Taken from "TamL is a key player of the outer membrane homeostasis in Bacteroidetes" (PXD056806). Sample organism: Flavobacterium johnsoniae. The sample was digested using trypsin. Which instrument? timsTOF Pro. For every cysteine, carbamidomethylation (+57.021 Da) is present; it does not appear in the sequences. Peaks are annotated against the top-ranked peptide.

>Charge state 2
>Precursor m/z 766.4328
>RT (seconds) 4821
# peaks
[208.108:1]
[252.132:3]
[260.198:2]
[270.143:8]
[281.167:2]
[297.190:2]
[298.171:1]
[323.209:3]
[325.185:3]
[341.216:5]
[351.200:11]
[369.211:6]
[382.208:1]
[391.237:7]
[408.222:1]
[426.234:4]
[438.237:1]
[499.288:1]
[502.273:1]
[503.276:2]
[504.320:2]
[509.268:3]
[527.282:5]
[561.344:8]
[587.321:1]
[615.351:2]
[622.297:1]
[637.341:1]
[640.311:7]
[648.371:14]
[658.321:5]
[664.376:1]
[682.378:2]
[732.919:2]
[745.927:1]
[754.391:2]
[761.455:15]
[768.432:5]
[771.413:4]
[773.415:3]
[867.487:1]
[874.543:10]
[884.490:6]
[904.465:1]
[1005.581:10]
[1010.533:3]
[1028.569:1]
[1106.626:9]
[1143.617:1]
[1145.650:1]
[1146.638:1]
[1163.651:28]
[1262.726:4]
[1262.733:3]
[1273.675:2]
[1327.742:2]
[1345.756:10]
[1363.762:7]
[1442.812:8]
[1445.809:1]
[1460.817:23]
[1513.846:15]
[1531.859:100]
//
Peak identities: 260.20 y2, 391.24 y3, 504.32 y4, 561.34 y5, 648.37 y6, 761.46 y7, 874.54 y8, 1005.58 y9, 1106.63 y10, 1163.65 y11, 1262.73 y12, 1363.76 y13, 682.38 y13(2+), 1460.82 y14, 270.14 b3, 369.21 b4, 426.23 b5, 527.28 b6, 658.32 b7, 771.41 b8, 884.49 b9, 1145.65 y11-18, 1146.64 y11-17, 1345.76 y13-18, 1442.81 y14-18, 252.13 b3-18, 351.20 b4-18, 408.22 b5-18, 509.27 b6-18, 640.31 b7-18, 1010.53 b11-18, 341.22 a4, 499.29 a6, 1531.86 prec
Suggested sequence: APTVGTMLLSGIMLK
Estimated confidence: 0.99
PTMs: none
Chemical formula: C68H122N16O19S2
Calculated mass: 1530.8514 Da
Mass error: -0.2 ppm
Bonds covered: 13 of 14
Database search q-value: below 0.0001
Order taken from the database: L14-K15